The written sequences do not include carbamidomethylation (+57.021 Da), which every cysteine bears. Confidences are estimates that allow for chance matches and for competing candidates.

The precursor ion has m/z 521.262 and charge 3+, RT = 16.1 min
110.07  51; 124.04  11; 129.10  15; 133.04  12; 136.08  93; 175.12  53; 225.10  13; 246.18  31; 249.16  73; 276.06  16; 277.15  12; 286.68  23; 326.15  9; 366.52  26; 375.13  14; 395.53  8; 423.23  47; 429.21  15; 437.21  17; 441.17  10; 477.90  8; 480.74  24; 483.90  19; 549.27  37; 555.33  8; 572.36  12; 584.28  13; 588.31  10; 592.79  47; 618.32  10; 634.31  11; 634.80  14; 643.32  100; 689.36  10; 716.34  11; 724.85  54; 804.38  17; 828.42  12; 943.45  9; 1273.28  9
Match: IYTSHDASDQIRR 0.99
PTMs: none | Calculated mass: 1560.7645 Da | Matched intensity: 77% | Backbone bonds with an ion: 8 of 12 | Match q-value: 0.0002 | Measured neutral mass: 1560.764 Da | Residues the ladder does not order: A7-D9, Q10-R12
Annotated peaks: 110.07 is H immonium, 136.08 is Y immonium, 175.12 is y1, 225.10 is int. SH, 249.16 is a2, 277.15 is b2, 286.68 is y4^2+, 326.15 is int. TSH, 395.53 is y10^3+, 423.23 is y7^2+, 429.21 is y11^3+, 441.17 is int. TSHD, 480.74 is y8^2+, 549.27 is y9^2+, 555.33 is y4-NH3, 572.36 is y4, 584.28 is b5-H2O, 592.79 is y10^2+, 634.31 is y11-H2O^2+, 634.80 is y11-NH3^2+, 643.32 is y11^2+, 716.34 is y12-NH3^2+, 724.85 is y12^2+, 828.42 is y7-NH3, 943.45 is y8-NH3

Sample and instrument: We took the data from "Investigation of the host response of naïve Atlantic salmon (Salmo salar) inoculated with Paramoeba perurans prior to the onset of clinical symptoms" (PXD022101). Taxon: Salmo salar. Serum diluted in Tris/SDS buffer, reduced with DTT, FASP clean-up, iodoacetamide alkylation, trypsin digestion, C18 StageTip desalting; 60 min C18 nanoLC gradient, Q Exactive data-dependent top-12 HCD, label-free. Conditions of this sample: material: blood serum. Enzyme used for proteolysis: trypsin. Setup: Q Exactive, HCD.